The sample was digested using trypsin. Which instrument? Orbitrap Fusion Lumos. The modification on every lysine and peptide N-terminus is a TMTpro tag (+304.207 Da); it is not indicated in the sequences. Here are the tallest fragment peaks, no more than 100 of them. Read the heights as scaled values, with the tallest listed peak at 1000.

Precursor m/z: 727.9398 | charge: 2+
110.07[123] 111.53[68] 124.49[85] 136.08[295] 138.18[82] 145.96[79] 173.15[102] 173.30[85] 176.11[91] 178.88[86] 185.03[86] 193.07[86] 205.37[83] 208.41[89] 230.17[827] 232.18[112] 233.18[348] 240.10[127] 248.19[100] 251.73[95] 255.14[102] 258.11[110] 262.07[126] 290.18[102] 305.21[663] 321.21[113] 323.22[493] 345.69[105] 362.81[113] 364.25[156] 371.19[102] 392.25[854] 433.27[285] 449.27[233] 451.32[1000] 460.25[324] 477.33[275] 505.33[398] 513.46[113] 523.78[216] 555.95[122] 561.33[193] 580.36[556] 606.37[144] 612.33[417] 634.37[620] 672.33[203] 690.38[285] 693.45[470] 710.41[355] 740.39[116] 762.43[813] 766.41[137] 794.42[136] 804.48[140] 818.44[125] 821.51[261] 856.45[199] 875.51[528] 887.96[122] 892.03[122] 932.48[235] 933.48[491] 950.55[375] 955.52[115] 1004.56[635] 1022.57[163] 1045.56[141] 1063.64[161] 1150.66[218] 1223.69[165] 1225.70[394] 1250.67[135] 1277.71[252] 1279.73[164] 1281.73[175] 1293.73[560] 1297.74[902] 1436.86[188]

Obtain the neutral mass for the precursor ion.
Multiplying (m/z − 1.00728) by 2 gives a neutral mass of 1453.865 Da.

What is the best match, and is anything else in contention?
SIEQLEK, probability 99%

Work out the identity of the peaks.
intact tag 305.21, a1 364.25, internal IEQ 371.19, b1 392.25, y1 451.32, a2 477.33, b2 505.33, y2 580.36, a3 606.37, b3 634.37, y3 693.45, b4 762.43, y4-NH3 804.48, y4 821.51, b5 875.51, y5 950.55, b6 1004.56, y6 1063.64

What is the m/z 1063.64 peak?
What appears at m/z 1063.64 is y6, namely the last 6 residues (IEQLEK), charge 1+.

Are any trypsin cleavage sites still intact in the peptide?
No site was missed.